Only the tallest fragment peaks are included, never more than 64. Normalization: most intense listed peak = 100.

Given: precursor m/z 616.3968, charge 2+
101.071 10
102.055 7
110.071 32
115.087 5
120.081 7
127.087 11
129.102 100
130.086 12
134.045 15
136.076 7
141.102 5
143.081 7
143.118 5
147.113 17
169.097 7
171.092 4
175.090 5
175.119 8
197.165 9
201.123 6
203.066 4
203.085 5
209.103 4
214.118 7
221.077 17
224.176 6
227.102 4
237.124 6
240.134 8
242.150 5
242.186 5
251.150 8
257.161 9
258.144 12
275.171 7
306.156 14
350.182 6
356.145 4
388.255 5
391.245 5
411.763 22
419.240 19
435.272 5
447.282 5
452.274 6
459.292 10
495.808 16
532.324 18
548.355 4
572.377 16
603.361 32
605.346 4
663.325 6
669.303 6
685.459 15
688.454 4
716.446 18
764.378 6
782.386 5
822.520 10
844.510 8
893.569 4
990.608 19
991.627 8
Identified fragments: 147.113 is y1 +K; 275.171 is y2 +Q; 388.255 is y3 +L; 459.292 is y4 +A; 572.377 is y5 +L; 685.459 is y6 +L; 822.520 is y7 +H; 411.763 is y7++; 447.282 is y8++ +A; 990.608 is y9 +P; 495.808 is y9++; 242.186 is b2 +KL; 129.102 is y1-H2O; 130.086 is y1-NH3; 257.161 is y2-H2O; 258.144 is y2-NH3; 224.176 is b2-H2O; 306.156 is internal-PAH; 419.240 is internal-LPAH; 435.272 is internal-AHLL; 532.324 is internal-PAHLL; 603.361 is internal-PAHLLA; 101.071 is imm Q; 110.071 is imm H
Plausible peptides: {"KLPAHLLALQK": 0.99}
Calculated mass: 1230.7812 Da
Error: -1.8 ppm
Explained intensity: 61%
Bond coverage: 9 of 10
Residues whose order the peaks leave open: K1-L2

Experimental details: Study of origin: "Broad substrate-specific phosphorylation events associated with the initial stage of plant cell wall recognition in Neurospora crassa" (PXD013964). The sample originates from Neurospora crassa. Experimental condition: strain: FGSC 2489; genotype: wild type; medium: Vogel's salts, pre-grown on 2% sucrose; treatment: glucomannodextrins; dose: 2 mM; time: 2 minute. The digestion used trypsin. The spectra were recorded on Q Exactive.